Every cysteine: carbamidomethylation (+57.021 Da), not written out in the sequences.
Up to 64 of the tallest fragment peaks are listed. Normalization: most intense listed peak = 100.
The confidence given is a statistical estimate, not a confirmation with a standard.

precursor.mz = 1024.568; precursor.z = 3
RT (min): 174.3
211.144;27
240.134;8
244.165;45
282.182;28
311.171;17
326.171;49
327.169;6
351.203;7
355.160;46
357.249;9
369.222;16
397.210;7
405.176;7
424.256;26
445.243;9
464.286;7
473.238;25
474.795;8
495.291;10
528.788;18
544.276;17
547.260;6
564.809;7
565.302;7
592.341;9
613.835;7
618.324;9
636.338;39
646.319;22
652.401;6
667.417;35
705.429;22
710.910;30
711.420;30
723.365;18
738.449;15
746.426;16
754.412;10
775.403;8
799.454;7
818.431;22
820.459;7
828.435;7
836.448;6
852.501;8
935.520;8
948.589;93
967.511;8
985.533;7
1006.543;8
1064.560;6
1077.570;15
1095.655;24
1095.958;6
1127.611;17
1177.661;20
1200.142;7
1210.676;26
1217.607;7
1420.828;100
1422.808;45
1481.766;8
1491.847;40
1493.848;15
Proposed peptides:
  N(-nh3)GVTPLASIVAFADAAVAPIDFPIAPAAAIPK (0.70)
Measured neutral mass: 3070.682 Da
What each peak is: 244.165 = y2 | 357.249 = y3 | 667.417 = y7 | 738.449 = y8 | 948.589 = y10 | 474.795 = y10^2 | 1095.655 = y11 | 1210.676 = y12 | 1420.828 = y14 | 710.910 = y14^2 | 1491.847 = y15 | 746.426 = y15^2 | 355.160 = b4 | 565.302 = b6 | 636.338 = b7 | 723.365 = b8 | 836.448 = b9 | 935.520 = b10 | 1006.543 = b11 | 1481.766 = b16 | 618.324 = b7-H2O | 818.431 = b9-H2O | 211.144 = PL internal | 240.134 = APA internal | 282.182 = PLA internal | 311.171 = APAA internal | 326.171 = PID internal | 397.210 = APID internal | 405.176 = AFAD internal | 424.256 = PAAAI internal | 473.238 = PIDF internal

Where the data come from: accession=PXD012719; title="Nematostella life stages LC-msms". Source organism: Nematostella vectensis. Enzyme used for proteolysis: trypsin. The peptide ions were fragmented by HCD; the mass spectrometer was Q Exactive.